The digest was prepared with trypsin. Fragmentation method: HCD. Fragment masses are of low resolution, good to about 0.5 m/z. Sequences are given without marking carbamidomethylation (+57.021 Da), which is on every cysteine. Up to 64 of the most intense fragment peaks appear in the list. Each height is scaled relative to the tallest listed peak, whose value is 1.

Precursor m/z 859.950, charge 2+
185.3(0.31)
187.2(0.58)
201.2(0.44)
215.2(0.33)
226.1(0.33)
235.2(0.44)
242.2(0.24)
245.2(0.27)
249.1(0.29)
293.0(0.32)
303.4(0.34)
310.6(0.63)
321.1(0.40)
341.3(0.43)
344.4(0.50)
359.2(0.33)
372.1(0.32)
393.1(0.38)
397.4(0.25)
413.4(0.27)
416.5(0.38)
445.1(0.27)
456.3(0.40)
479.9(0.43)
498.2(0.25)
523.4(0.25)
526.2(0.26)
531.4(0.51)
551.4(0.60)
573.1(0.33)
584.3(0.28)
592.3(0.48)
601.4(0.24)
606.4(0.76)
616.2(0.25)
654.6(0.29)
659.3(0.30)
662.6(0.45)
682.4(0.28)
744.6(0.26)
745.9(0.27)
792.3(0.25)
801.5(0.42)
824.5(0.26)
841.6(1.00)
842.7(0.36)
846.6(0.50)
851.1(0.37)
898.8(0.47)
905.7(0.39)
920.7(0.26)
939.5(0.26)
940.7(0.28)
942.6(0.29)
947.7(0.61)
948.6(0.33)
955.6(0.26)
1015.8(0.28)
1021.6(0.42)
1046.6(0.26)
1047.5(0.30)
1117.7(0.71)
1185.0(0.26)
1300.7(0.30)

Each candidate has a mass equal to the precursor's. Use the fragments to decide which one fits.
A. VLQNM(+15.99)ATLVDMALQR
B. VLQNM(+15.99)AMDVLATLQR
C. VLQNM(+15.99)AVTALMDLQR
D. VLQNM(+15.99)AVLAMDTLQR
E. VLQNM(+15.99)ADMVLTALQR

Answer: C
Looking at matched b and y ions, we get 6 for A, 6 for B, 10 for C, 7 for D and 6 for E.

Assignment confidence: 99%
Peak identities: {"1117.7": "y10", "947.7": "y8", "531.4": "y4", "846.6": "y7", "662.6": "y5", "341.3": "b3", "416.5": "y3", "851.1": "parent-H2O++", "303.4": "y2", "948.6": "y8 13C", "185.3": "a2", "584.3": "b5-H2O", "1046.6": "y9"}